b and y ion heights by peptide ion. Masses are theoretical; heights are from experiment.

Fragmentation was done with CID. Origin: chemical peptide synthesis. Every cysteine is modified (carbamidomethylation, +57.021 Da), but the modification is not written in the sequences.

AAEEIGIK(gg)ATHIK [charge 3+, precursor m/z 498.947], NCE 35
272.124 : 1.0 (b3)
401.167 : 2.0 (b4)
406.243 : 3.0 (y6^2)
462.785 : 2.0 (y7^2)
491.296 : 6.0 (y8^2)
547.838 : 5.0 (y9^2)
549.793 : 3.0 (b10^2)
569.341 : 2.0 (y5)
612.359 : 11.0 (y10^2)
676.880 : 100.0 (y11^2)
712.399 : 9.0 (y12^2)

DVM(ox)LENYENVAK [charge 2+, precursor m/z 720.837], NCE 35
218.150 : 8.0 (y2)
317.218 : 5.0 (y3)
362.138 : 26.0 (b3)
431.261 : 21.0 (y4)
475.222 : 13.0 (b4)
540.272 : 2.0 (y9^2)
560.304 : 22.0 (y5)
604.265 : 34.0 (b5)
613.790 : 100.0 (y10^2)
663.324 : 5.0 (y11^2)
837.410 : 53.0 (y7)
881.371 : 15.0 (b7)
966.453 : 51.0 (y8)
1010.414 : 13.0 (b8)
1079.537 : 41.0 (y9)
1124.456 : 6.0 (b9)
1223.525 : 31.0 (b10)
1226.572 : 7.0 (y10)
1294.562 : 16.0 (b11)

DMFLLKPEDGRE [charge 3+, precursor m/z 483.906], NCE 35
247.075 : 18.0 (b2)
351.656 : 12.0 (y6^2)
361.183 : 1.0 (y3)
374.707 : 2.0 (b6^2)
394.143 : 15.0 (b3)
415.704 : 19.0 (y7^2)
472.246 : 34.0 (y8^2)
507.227 : 8.0 (b4)
528.788 : 43.0 (y9^2)
602.322 : 100.0 (y10^2)
620.311 : 7.0 (b5)
702.305 : 4.0 (y6)
748.406 : 2.0 (b6)

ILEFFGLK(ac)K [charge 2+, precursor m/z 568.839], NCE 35
227.175 : 26.0 (b2)
317.218 : 8.0 (y2)
356.218 : 13.0 (b3)
430.302 : 4.0 (y3)
455.755 : 6.0 (y7^2)
487.324 : 33.0 (y4)
503.286 : 10.0 (b4)
512.297 : 6.0 (y8^2)
634.392 : 29.0 (y5)
650.355 : 12.0 (b5)
707.376 : 3.0 (b6)
781.461 : 41.0 (y6)
820.460 : 4.0 (b7)
910.503 : 100.0 (y7)
990.566 : 13.0 (b8)
1023.587 : 7.0 (y8)

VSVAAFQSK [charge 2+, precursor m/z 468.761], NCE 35
187.108 : 24.0 (b2)
234.145 : 6.0 (y2)
286.176 : 9.0 (b3)
357.213 : 22.0 (b4)
362.203 : 9.0 (y3)
375.711 : 44.0 (y7^2)
419.227 : 3.0 (y8^2)
428.250 : 11.0 (b5)
509.272 : 51.0 (y4)
575.319 : 3.0 (b6)
580.309 : 70.0 (y5)
651.346 : 100.0 (y6)
703.377 : 4.0 (b7)
750.414 : 78.0 (y7)
790.409 : 2.0 (b8)
837.446 : 17.0 (y8)